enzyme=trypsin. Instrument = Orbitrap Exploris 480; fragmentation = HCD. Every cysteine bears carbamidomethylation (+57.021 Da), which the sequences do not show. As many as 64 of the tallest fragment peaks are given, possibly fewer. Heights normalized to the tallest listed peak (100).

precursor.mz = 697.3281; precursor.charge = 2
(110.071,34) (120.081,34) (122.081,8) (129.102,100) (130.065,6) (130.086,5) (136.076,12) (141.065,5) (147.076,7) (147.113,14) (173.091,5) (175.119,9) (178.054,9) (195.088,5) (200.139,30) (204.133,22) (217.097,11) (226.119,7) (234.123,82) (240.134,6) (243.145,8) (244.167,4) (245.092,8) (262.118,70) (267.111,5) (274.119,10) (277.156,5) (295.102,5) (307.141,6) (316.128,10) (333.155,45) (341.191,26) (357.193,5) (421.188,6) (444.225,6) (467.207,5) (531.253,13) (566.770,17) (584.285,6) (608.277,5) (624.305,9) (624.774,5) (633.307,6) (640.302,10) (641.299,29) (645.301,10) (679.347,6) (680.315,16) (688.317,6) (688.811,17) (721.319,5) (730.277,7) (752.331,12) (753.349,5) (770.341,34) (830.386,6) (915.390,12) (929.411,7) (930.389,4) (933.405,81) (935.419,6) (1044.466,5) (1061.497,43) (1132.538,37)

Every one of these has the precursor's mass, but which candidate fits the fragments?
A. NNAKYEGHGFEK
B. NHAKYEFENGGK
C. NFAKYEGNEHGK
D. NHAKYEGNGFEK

C
Matched b and y fragment ions: 2 for A, 3 for B, 17 for C and 2 for D.

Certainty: 99%
Interpreted peaks: 147.113: y1+ | 204.133: y2+ | 341.191: y3+ | 584.285: y5+ | 641.299: y6+ | 770.341: y7+ | 933.405: y8+ | 467.207: y8++ | 1061.497: y9+ | 531.253: y9++ | 1132.538: y10+ | 566.770: y10++ | 640.302: y11++ | 262.118: b2+ | 333.155: b3+ | 624.305: b5+ | 753.349: b6+ | 129.102: y1-H2O+ | 130.086: y1-NH3+ | 752.331: y7-H2O+ | 915.390: y8-H2O+ | 1044.466: y9-NH3+ | 245.092: b2-NH3+ | 316.128: b3-NH3+ | 444.225: b4-NH3+ | 234.123: a2+ | 688.317: prec-H2O++ | 688.811: prec-NH3++ | 195.088: internal-HG | 200.139: internal-AK | 110.071: imm(H) | 120.081: imm(F) | 136.076: imm(Y)